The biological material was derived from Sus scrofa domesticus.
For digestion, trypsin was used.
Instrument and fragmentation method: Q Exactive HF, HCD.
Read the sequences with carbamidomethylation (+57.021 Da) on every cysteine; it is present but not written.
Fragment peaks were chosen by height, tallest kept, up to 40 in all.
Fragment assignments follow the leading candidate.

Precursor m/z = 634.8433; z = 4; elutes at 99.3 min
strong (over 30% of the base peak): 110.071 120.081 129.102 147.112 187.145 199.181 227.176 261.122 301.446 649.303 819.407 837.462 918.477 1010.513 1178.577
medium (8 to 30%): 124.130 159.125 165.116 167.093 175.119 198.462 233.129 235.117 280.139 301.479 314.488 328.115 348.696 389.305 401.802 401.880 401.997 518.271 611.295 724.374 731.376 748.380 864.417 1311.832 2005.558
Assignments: immonium H 110.071 | a2 199.181 | b2 227.176 | y6 649.303 | y8 819.407 | y11 1178.577 | y9 918.477 | immonium F 120.081 | y7 748.380 | y5 518.271 | y1 175.119
Sequence: LLTPGFHHDVLKPYVAVMANSAR, probability 0.90
PTMs: none
Chemical formula: C116H182N32O30S
Error: +0.8 ppm
Cleavages seen: 8 of 22
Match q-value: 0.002
Order not fixed by the main ion series: T3-K12, P13-Y14, A19-A22